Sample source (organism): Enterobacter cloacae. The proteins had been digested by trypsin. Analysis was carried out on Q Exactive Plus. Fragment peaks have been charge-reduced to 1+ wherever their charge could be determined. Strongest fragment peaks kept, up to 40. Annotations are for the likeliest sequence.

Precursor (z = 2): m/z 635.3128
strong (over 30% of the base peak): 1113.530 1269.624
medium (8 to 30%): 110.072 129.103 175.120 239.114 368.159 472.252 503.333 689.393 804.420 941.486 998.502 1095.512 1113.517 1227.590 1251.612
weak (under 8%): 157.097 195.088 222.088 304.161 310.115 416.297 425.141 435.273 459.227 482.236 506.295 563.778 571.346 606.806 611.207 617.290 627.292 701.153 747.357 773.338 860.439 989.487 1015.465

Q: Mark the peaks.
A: 175.120 -> y1 | 416.297 -> y3 | 503.333 -> y4 | 689.393 -> y6 | 804.420 -> y7 | 941.486 -> y8 | 998.502 -> y9 | 1113.530 -> y10 | 606.806 -> y11++ | 157.097 -> b2 | 1095.512 -> b11 | 129.103 -> a2 | 1269.624 -> precursor | 195.088 -> internal GH | 310.115 -> internal DGH | 425.141 -> internal DGHD | 110.072 -> H immonium

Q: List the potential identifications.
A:
1. GVDGHDADSIKR	almost certain

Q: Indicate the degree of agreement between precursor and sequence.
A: The computed m/z is 635.3127; the error is therefore +0.1 ppm.

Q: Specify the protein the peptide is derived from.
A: Transketolase (tkt, A0A330GKW5), residues 215 to 226 (shared; other genes: 4).

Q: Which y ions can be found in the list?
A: y1, y3, y4, y6, y7, y8, y9, y10 and y11.

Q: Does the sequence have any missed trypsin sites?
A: 1, namely after K11.